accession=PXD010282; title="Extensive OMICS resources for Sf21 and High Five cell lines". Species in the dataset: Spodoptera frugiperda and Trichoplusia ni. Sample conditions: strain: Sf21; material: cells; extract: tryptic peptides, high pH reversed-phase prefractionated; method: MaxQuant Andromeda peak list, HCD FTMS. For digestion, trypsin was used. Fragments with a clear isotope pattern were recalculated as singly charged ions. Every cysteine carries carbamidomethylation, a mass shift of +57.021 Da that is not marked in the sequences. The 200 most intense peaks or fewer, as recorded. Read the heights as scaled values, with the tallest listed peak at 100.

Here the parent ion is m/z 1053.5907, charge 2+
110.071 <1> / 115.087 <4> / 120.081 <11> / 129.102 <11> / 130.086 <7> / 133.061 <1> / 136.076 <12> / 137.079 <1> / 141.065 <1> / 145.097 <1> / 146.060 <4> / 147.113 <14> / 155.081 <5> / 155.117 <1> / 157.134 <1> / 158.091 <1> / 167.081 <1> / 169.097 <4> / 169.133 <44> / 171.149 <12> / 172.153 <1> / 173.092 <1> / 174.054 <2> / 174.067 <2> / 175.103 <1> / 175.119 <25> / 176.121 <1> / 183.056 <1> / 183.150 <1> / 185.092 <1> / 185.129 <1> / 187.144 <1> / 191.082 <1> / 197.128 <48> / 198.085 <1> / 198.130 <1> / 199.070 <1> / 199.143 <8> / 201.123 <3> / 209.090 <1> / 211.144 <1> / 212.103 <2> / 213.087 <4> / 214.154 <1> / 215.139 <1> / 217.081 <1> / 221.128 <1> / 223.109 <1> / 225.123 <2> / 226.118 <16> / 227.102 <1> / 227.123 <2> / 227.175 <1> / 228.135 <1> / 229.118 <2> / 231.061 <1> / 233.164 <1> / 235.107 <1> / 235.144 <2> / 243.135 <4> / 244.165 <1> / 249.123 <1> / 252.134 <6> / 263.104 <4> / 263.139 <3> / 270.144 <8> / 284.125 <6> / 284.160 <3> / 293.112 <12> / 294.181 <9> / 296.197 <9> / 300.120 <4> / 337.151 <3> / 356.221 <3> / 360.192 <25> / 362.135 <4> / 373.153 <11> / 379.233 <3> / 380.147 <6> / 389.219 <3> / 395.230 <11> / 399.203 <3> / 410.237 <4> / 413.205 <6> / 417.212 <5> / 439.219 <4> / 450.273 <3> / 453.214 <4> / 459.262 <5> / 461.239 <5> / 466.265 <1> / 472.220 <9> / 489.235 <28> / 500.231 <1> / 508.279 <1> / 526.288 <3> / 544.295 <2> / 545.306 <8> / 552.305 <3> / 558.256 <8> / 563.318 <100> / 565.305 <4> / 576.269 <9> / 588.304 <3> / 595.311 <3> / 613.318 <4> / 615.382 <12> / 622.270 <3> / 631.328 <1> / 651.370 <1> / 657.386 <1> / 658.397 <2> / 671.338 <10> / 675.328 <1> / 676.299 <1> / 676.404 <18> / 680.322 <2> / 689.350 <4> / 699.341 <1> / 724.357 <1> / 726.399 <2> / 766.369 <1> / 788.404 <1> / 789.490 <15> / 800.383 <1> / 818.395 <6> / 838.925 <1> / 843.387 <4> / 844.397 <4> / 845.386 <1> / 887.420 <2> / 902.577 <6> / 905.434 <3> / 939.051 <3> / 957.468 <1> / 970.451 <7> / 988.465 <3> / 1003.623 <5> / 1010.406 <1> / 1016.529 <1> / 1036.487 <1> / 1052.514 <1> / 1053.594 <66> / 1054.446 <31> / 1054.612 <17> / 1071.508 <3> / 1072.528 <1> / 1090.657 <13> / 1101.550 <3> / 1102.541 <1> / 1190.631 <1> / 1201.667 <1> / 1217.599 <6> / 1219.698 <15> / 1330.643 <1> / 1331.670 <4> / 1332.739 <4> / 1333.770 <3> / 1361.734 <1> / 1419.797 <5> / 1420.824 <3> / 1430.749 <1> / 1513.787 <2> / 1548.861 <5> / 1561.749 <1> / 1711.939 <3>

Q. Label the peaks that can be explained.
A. 147.113: y1; 294.181: y2; 395.230: y3; 466.265: y4; 563.318: y5; 676.404: y6; 789.490: y7; 902.577: y8; 1003.623: y9; 1090.657: y10; 1219.698: y11; 1419.797: y13; 1548.861: y14; 199.143: b2; 296.197: b3; 1016.529: b9; 1711.939: b16; 129.102: y1-H2O; 130.086: y1-NH3; 545.306: y5-H2O; 658.397: y6-H2O; 1201.667: y11-H2O; 171.149: a2; 1053.594: parent(2+); 252.134: int. PAT-H2O; 270.144: int. PAT; 360.192: int. PVY; 362.135: int. YES-H2O; 380.147: int. YES; 417.212: int. PATF; 459.262: int. VPVY; 489.235: int. PVYE; 576.269: int. PVYES; 689.350: int. PVYESI; 120.081: imm. F; 136.076: imm. Y; 137.079: imm. Y iso1; 172.153: a2 iso1

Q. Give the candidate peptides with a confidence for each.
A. VVPVYESIESTILLPATFK
Reliability: confident, 99%

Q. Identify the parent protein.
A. Transducin beta-like protein 3 (LOC118264413, A0A9R0CXL9, Spodoptera frugiperda), residues 230 to 248 (shared; other genes: 1).

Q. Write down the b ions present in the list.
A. b2, b3, b9 and b16.

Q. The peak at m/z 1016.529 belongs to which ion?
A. m/z 1016.529 is due to b9, that is, the first 9 residues (VVPVYESIE), charge 1+.

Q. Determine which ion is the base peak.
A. m/z 563.318 = y5; the last 5 residues (PATFK), charge 1+.